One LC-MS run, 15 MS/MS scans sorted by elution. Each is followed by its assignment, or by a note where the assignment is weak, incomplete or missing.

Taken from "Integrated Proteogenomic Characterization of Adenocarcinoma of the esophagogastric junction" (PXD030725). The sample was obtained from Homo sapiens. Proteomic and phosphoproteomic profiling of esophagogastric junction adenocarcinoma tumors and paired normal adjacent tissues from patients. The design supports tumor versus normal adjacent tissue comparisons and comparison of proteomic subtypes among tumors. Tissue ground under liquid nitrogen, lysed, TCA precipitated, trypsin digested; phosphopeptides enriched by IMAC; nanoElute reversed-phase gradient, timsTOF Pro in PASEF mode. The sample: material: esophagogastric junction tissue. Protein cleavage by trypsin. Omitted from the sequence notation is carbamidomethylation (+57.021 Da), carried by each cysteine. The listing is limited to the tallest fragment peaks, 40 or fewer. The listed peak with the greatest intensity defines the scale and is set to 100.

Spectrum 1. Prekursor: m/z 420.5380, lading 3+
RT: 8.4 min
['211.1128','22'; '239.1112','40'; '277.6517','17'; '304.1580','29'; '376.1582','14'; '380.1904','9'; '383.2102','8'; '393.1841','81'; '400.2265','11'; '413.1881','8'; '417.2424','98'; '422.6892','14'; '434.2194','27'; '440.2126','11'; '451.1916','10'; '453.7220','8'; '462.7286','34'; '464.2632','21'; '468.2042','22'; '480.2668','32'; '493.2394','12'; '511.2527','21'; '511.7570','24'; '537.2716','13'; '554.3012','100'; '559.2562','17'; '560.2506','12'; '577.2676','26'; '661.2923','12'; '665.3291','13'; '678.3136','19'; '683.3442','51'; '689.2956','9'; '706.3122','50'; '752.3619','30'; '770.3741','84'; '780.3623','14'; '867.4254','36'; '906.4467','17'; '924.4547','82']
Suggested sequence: no reliable match

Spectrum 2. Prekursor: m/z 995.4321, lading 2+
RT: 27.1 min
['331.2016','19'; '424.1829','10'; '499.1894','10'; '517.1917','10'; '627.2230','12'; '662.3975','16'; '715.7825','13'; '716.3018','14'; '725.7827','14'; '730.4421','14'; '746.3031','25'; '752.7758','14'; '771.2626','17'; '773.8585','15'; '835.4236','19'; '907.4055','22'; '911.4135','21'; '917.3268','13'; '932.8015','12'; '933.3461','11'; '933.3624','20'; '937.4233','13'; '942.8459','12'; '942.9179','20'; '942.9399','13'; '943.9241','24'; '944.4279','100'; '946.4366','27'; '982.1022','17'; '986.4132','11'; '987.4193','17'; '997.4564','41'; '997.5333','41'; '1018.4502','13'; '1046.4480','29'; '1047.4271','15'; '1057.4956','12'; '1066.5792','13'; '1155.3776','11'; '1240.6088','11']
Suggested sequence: WN(deam)NTGCQALPSQDEGPSK - 30%; WNN(deam)TGCQALPSQDEGPSK - 25%
The peaks do not settle the modification site.
Marked peaks, assuming the first: 331.2016: y3, 499.1894: b4-H2O, 933.3461: b8, 944.4279: y9, 986.4132: parent-H2O++, 1046.4480: b9, 1057.4956: y10

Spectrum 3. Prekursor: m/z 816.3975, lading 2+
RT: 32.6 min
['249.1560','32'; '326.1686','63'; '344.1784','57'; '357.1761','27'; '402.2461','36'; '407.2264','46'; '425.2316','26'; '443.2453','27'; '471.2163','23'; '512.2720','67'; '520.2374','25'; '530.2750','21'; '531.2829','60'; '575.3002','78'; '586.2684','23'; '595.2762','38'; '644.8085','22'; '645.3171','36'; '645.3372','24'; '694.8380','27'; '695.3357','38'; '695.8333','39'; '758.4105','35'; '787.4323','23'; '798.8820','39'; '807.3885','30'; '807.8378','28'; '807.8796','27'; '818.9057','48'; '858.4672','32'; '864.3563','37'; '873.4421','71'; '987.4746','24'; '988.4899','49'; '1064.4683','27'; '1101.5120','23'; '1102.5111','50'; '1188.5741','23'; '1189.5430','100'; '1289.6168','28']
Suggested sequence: ELTVSN(deam)NDINEAGVR - 75%; ELTVSNN(deam)DINEAGVR - 20%
The peaks do not settle the modification site.
Taxon: Homo sapiens
Marked peaks, assuming the first: 326.1686: b3-H2O, 344.1784: b3, 357.1761: int(INE), 402.2461: y4, 425.2316: b4-H2O, 443.2453: b4, 512.2720: b5-H2O, 530.2750: b5, 531.2829: y5, 586.2684: y11-H2O++, 595.2762: y11++, 644.8085: y12++, 645.3171: b6, 645.3372: y6, 695.3357: y13++, 695.8333: y13++ isotope, 758.4105: y7, 807.3885: parent-H2O++, 807.8796: parent-NH3++, 873.4421: y8, 987.4746: b9, 1101.5120: b10, 1102.5111: y10, 1189.5430: y11

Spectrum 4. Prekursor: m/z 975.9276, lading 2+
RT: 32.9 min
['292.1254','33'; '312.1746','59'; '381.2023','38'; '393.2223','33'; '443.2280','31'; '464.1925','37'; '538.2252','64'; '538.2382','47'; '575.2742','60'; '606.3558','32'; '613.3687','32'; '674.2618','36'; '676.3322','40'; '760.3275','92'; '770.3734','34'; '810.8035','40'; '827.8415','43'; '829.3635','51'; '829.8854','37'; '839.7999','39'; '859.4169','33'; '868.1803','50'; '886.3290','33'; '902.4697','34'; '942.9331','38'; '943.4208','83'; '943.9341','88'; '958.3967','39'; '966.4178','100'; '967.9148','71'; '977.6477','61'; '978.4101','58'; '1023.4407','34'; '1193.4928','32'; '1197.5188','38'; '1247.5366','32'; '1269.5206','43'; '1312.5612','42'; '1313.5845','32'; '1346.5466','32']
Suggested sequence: YQVM(ox)VN(deam)GQSSYTFDHR picked at isotope +2 - 75%
Marked peaks: 292.1254: b2, 312.1746: y2, 538.2382: b4, 829.3635: y14++, 966.4178: parent-NH3++, 1197.5188: y10, 1312.5612: y11

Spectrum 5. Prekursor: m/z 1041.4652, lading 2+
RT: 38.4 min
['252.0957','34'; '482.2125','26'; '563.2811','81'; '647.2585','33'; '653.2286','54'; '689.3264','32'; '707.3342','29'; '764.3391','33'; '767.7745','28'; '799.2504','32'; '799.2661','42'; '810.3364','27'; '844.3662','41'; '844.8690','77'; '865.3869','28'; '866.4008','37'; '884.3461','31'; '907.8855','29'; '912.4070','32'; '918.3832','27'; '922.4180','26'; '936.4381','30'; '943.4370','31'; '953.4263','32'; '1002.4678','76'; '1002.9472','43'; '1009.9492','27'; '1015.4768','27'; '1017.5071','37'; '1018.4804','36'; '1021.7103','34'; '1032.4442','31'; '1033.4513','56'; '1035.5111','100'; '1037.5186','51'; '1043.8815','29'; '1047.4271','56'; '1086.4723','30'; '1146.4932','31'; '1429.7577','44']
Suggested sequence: ITYGQGSGTAVYNNNM(ox)YVN - 90%
Calculated mass: 2080.9160 Da | Mass error: -0.1 ppm | Bond coverage: 5 of 18 | Taxon: Homo sapiens
Marked peaks: 563.2811: b5, 689.3264: b7-H2O, 707.3342: b7, 884.3461: y7, 936.4381: b10, 1017.5071: b11-H2O, 1018.4804: b11-NH3, 1032.4442: parent-H2O++, 1035.5111: b11, 1047.4271: y8, 1146.4932: y9

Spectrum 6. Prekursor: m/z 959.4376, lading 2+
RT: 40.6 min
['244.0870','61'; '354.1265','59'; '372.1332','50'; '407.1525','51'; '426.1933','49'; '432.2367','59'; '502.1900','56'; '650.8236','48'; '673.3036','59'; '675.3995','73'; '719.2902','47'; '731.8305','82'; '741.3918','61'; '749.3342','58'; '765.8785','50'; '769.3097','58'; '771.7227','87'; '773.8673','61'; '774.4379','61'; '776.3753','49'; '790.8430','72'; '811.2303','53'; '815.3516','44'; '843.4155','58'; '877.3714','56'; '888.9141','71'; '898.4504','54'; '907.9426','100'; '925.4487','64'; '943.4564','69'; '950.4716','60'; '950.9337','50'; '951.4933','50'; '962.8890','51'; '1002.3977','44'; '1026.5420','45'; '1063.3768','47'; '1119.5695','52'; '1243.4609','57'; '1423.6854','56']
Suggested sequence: (+26)-DTEEEDFHVDQVTTVK - 35%
Marked peaks: 354.1265: b3-H2O, 372.1332: b3, 675.3995: y6, 773.8673: y13++, 877.3714: b15-H2O++, 888.9141: y15++, 950.9337: parent-NH3++, 1026.5420: y9, 1243.4609: b10

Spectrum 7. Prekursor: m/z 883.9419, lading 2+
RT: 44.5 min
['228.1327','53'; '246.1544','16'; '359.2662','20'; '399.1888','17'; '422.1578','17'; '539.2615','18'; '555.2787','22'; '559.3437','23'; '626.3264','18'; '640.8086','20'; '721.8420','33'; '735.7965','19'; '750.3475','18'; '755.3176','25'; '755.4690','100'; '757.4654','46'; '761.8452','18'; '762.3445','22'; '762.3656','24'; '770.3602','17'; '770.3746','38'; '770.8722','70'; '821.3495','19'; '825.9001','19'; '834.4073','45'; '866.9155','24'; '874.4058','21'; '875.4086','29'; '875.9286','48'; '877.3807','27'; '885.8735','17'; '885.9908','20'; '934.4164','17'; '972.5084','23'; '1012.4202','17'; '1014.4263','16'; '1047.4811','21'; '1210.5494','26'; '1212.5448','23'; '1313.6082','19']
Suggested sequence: VQVQD(-h2o)NEGCPVEALVK - 25%; VQVQDNE(-h2o)GCPVEALVK - 10%
The peaks do not settle the modification site.
Marked peaks, assuming the first: 228.1327: b2, 359.2662: y3, 559.3437: y5, 755.4690: y7, 770.3746: y14++, 825.9001: y15-NH3++, 834.4073: y15++, 972.5084: y9, 1012.4202: b9

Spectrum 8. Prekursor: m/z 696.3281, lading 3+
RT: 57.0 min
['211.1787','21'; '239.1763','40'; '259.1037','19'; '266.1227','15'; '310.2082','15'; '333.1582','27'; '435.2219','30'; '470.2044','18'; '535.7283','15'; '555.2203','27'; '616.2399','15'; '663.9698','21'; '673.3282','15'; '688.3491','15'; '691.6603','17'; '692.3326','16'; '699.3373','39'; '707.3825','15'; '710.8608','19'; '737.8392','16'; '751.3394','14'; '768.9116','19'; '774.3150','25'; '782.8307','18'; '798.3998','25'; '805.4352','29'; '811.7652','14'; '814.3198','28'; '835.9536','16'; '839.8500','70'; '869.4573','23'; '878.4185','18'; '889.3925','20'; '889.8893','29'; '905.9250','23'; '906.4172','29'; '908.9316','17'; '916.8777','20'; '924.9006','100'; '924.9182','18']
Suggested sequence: (+26)-VLAVNQENEHLMEDYEK - 35%
Marked peaks: 211.1787: a2, 239.1763: b2, 310.2082: b3, 774.3150: y12-NH3++, 782.8307: y12++, 814.3198: y6, 839.8500: y13++, 889.3925: y14++, 889.8893: y14++ isotope, 906.4172: b15++, 924.9006: y15++

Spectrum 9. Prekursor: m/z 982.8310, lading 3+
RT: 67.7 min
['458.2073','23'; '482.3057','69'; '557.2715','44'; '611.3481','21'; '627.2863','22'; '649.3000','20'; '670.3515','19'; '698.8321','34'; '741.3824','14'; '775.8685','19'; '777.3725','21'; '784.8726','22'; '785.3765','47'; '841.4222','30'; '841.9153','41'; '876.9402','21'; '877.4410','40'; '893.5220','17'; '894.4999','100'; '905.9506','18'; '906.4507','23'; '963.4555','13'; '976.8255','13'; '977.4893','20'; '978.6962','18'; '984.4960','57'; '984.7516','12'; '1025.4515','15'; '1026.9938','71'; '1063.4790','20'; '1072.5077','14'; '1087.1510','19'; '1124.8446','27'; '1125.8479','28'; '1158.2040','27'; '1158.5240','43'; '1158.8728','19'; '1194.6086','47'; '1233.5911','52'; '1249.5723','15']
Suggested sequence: FGGEHVPNSPFQVTALAGDQPSVQ(deam)PPLR - 90%
Calculated mass: 2945.4672 Da | Mass error: +1.4 ppm | Bond coverage: 9 of 27 | Taxon: Homo sapiens
Marked peaks: 482.3057: y4, 611.3481: y5, 627.2863: b6, 649.3000: b12++, 698.8321: b13++, 775.8685: b15-H2O++, 784.8726: b15++, 841.4222: b16++, 876.9402: b17++, 877.4410: b17++ isotope, 894.4999: y8, 976.8255: parent-H2O+++, 1026.9938: b20++, 1194.6086: y11

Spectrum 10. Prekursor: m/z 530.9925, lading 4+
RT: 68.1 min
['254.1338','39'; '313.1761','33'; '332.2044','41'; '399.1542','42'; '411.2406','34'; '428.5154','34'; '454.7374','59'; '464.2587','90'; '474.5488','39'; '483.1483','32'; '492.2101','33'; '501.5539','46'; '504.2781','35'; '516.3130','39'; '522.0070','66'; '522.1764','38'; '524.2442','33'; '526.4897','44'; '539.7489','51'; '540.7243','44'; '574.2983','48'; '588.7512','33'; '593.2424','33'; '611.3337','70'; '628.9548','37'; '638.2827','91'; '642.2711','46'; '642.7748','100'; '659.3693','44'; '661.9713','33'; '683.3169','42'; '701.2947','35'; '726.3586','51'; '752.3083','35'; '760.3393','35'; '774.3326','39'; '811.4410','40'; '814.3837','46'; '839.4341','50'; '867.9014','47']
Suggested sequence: HVINFDLPSDIEEYVHR plus a calcium ion in place of two protons (+37.947 Da), site not determined - 90%
Marked peaks: 332.2044: b3-H2O, 411.2406: y3, 464.2587: b4, 492.2101: y7++, 526.4897: parent-H2O++++, 540.7243: y8-H2O++, 574.2983: y4, 593.2424: y9++, 611.3337: b5, 628.9548: y15+++, 661.9713: y16+++, 701.2947: b12-NH3++, 726.3586: b6, 774.3326: b13++, 811.4410: a7, 839.4341: b7

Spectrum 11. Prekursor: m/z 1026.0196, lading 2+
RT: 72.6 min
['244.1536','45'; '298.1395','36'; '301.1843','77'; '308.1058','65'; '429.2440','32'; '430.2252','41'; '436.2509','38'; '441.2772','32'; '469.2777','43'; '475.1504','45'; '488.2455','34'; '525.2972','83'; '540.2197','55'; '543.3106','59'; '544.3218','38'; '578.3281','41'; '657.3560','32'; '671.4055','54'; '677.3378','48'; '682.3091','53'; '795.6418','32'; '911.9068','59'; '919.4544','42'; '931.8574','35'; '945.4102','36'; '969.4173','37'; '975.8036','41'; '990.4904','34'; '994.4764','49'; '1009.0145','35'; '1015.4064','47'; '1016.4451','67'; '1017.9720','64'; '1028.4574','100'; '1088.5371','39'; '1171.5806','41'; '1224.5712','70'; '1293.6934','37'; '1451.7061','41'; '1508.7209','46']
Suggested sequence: LTAASVGVQGSGWGW(ox)LGFNK - 20%; LTAASVGVQGSGW(ox)GWLGFNK - 15%
The peaks do not settle the modification site.
Marked peaks, assuming the first: 525.2972: b6-H2O, 543.3106: b6, 578.3281: y5, 1224.5712: y11, 1451.7061: y13, 1508.7209: y14

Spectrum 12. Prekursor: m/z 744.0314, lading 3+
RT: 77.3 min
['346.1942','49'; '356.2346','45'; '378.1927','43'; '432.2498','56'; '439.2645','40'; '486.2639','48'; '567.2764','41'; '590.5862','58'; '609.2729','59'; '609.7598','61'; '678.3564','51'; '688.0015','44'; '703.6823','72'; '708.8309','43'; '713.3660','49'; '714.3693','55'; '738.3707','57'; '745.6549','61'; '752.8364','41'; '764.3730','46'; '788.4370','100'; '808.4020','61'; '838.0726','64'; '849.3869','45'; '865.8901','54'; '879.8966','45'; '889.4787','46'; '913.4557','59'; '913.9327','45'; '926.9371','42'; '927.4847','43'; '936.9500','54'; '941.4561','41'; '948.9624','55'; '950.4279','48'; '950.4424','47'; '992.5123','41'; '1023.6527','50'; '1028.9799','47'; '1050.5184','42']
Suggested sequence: LGYAGNTEPQFIIPSCIAIK and a calcium ion in place of two protons (+37.947 Da), position not fixed by the fragments - 40%
Marked peaks: 346.1942: y6++, 738.3707: parent-NH3+++, 788.4370: y7, 913.4557: y16++, 948.9624: y17++

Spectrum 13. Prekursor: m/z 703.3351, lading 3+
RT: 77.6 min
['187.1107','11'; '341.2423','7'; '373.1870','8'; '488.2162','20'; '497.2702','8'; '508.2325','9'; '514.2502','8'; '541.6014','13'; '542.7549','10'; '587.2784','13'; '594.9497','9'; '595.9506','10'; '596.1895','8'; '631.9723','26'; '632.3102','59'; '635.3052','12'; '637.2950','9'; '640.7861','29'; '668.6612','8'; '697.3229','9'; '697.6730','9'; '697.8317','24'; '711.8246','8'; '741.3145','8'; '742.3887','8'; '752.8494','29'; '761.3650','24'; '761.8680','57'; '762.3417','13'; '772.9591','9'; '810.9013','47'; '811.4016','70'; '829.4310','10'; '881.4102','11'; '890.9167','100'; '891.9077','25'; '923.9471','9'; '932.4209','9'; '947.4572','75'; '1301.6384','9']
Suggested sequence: DVLCVQIAGLCHDLGHGPF - 90%
Calculated mass: 2106.9979 Da | Mass error: -6.8 ppm | Bond coverage: 5 of 18 | Taxon: Homo sapiens
Marked peaks: 187.1107: a2, 373.1870: int(VLC), 488.2162: b4, 587.2784: b5, 631.9723: y17+++, 640.7861: y12++, 697.6730: parent-NH3+++, 752.8494: y14-NH3++, 761.3650: y14++, 810.9013: y15++, 811.4016: b7-NH3, 890.9167: y16++, 947.4572: y17++

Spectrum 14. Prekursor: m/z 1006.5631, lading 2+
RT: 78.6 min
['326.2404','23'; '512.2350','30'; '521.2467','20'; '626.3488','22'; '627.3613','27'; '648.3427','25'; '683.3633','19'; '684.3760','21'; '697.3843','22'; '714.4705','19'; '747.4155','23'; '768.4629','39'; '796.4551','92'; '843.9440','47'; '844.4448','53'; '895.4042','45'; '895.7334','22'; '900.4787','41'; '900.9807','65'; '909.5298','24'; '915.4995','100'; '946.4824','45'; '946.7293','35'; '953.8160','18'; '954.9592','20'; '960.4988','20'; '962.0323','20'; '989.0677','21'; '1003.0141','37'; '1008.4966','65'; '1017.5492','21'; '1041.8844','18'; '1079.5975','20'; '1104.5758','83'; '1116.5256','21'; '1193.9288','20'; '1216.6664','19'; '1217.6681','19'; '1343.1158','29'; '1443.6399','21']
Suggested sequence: LVIGQN(deam)GILSTPAVSCIIR - 95%
Calculated mass: 2011.1136 Da | Mass error: -1.0 ppm | Bond coverage: 9 of 18 | Taxon: Homo sapiens
Marked peaks: 326.2404: b3, 626.3488: b6, 648.3427: y5, 683.3633: b7, 747.4155: y6, 796.4551: b8, 843.9440: y16++, 844.4448: y16++ isotope, 900.4787: y17++, 900.9807: y17++ isotope, 909.5298: b9, 915.4995: y8, 1079.5975: b11-H2O, 1216.6664: y11, 1217.6681: y11 isotope

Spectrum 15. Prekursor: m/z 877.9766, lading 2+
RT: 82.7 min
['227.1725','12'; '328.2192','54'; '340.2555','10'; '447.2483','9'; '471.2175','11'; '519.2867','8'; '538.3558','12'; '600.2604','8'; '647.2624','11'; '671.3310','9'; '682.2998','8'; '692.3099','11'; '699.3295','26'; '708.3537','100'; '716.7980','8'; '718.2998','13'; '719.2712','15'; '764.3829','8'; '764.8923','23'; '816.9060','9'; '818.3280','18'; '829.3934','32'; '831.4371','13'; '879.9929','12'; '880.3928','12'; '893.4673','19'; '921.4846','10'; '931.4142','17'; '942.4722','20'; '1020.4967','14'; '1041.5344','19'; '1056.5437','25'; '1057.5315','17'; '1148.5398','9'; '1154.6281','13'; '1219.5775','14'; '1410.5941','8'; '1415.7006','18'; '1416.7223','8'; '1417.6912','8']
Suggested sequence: LLIPVAEGMN(deam)EIWLR - 70%
Marked peaks: 227.1725: b2, 340.2555: b3, 708.3537: y12++, 764.8923: y13++, 831.4371: y6, 1148.5398: y9, 1219.5775: y10, 1415.7006: y12